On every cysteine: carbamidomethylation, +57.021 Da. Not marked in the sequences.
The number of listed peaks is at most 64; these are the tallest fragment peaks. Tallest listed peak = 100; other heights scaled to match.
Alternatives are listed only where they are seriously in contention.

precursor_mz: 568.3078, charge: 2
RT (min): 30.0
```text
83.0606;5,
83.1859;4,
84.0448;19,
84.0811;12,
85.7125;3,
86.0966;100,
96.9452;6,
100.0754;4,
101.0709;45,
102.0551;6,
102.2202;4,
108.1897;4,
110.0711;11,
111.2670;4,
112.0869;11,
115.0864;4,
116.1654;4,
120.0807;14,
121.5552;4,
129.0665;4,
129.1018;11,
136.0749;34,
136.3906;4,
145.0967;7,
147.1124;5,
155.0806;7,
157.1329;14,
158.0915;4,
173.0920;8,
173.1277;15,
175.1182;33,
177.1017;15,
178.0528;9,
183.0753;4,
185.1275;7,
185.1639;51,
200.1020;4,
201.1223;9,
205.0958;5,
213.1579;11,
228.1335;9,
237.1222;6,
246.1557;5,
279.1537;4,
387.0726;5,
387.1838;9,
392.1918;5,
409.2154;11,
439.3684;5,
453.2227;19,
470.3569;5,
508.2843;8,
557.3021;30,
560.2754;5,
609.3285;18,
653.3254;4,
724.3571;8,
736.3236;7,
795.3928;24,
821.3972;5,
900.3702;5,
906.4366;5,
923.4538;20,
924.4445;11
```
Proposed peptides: {"IVQADTVYAR": 0.99}
PTMs: none
Chemical formula: C50H82N14O16
Error: -2.0 ppm
Species: Nitrospira moscoviensis
Observed mass: 1134.601 Da
Order taken from the database: I1-V2
Annotation:
mz,ion
84.0448,Imm-Q-NH3
86.0966,Imm-L/I
101.0709,Imm-Q
112.0869,Imm-R-NH3
136.0749,Imm-Y
158.0915,y1-NH3
173.1277,TV-CO internal
175.1182,y1
185.1639,a2
200.1020,QA internal
201.1223,TV internal
213.1579,b2
228.1335,VQ internal
246.1557,y2
387.1838,ADTV internal
392.1918,y3-NH3
409.2154,y3
453.2227,y8-H2O 2+
508.2843,y4
609.3285,y5
724.3571,y6
795.3928,y7
906.4366,y8-NH3
923.4538,y8

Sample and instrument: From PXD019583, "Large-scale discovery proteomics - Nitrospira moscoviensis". Sample source (organism): Nitrospira moscoviensis. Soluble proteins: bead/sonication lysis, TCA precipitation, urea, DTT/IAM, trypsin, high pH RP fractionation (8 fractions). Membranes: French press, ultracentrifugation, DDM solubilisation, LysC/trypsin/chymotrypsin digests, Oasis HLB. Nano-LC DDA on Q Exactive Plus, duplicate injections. The sample: run type: fraction series; strain: M-1; genome: NZ_CP011801.1; material: cells; medium: NOB mineral salts medium with nitrite; setting: membrane bioreactor, steady state; extract: soluble protein fraction, high pH reversed-phase fractionated; fraction: high pH fraction 3. Proteolysis: trypsin.